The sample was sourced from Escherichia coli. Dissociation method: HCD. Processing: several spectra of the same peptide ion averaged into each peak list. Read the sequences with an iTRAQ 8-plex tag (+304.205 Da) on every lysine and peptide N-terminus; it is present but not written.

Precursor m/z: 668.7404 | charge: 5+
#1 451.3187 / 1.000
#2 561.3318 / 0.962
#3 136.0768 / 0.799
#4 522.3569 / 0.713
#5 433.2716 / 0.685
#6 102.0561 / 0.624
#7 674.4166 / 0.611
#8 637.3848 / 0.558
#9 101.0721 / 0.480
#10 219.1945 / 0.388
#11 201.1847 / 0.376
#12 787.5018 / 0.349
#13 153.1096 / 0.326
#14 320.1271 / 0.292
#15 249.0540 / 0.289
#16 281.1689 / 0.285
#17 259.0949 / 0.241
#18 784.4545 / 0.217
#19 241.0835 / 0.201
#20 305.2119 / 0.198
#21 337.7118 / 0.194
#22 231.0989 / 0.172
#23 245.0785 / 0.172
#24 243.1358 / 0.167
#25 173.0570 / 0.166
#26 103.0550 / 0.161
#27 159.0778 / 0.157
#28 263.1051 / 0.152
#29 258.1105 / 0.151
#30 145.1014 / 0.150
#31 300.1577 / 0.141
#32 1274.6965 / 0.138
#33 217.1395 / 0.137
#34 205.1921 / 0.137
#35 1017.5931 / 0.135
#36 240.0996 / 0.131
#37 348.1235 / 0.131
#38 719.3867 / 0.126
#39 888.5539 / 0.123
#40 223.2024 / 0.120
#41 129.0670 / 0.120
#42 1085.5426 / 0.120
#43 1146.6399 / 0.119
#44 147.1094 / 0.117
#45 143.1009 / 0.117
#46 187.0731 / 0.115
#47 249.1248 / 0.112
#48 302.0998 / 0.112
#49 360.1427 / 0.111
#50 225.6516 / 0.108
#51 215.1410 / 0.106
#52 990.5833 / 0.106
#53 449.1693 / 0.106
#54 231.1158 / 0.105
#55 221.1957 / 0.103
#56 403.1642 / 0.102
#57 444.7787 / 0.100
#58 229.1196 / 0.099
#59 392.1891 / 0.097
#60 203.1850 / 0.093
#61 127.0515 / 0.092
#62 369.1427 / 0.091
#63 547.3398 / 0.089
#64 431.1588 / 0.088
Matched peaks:
  451.3187 y1 +K
  522.3569 y2 +A
  637.3848 y3 +D
  784.4545 y4 +F
  1085.5426 y7 +GDE
  433.2716 b1 +Q
  561.3318 b2 +Q
  674.4166 b3 +I
  787.5018 b4 +L
  888.5539 b5 +T
  1017.5931 b6 +E
  1146.6399 b7 +E
  1274.6965 b8 +Q
  159.0778 int DA-28
  173.0570 int GD
  187.0731 int DA
  215.1410 int LT
  229.1196 int LD
  231.0989 int TE
  240.0996 int EQ-18
  241.0835 int EE-18
  243.1358 int LE
  245.0785 int DE
  258.1105 int EQ
  259.0949 int EE
  263.1051 int FD
  300.1577 int LDA
  302.0998 int GDE
  320.1271 int FGD
  360.1427 int TEE
  392.1891 int YLD
  449.1693 int EFGD
  101.0721 Imm-Q
  102.0561 Imm-E
  136.0768 Imm-Y
  305.2119 tag ion
Peptide: QQILTEEQYLDALEEFGDEFDAK
Reliability: 99%
Modifications: only the fixed ones; Chemical formula: C135[13C]14H227N33[15N]2O51; Calculated mass: 3338.6656 Da; Bond coverage: 13 of 22; Taxon: Escherichia coli; Residues whose order the peaks leave open: Y9-F16, G17-E19